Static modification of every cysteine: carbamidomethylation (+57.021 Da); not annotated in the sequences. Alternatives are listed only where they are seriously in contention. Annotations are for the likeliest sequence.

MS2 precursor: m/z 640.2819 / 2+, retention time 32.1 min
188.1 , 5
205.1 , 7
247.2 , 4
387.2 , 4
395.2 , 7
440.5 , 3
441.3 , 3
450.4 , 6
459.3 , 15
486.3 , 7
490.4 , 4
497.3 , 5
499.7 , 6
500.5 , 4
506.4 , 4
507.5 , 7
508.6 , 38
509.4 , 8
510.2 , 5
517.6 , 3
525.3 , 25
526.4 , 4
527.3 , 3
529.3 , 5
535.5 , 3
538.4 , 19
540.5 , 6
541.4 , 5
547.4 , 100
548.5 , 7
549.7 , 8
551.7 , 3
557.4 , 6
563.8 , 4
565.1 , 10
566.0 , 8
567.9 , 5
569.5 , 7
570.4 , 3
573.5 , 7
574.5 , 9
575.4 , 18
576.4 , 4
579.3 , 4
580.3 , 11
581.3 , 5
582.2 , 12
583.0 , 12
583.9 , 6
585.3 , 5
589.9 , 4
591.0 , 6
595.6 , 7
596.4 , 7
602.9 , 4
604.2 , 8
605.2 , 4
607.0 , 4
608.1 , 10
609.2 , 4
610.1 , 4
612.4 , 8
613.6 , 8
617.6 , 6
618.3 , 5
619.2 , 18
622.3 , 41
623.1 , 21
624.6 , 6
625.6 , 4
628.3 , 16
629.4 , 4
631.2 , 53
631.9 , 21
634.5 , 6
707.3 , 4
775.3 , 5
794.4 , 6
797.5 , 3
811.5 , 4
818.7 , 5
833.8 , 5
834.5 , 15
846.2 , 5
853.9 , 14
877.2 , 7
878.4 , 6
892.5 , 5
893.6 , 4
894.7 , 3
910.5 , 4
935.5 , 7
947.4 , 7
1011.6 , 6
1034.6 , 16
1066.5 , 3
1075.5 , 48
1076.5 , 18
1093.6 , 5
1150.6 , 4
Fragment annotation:
mz,ion
205.1,y1
707.3,y7
794.4,y8
486.3,b4
775.3,b7
947.4,b9
1075.5,b11
538.4,b11(2+)
631.2,parent-H2O(2+)
1076.5,b11 iso1
Leading candidate: SRLESSDGDGAW
Estimated probability: 99%
Competing matches: n/a
Elemental formula: C52H78N16O22
Bond coverage: 5 of 11
Organism: Homo sapiens
Neutral mass: 1278.549 Da
Residues the ladder does not order: S1-E4, S6-D7, G8-D9, G10-A11

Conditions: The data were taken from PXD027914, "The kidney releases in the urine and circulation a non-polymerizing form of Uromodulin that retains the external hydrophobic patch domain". The sample was obtained from Homo sapiens. Conditions of this sample: method: Orbitrap Fusion Lumos, chymotrypsin digest, CID. Digest: chymotrypsin. Acquired with CID fragmentation. Fragment m/z values are accurate only to about 0.5.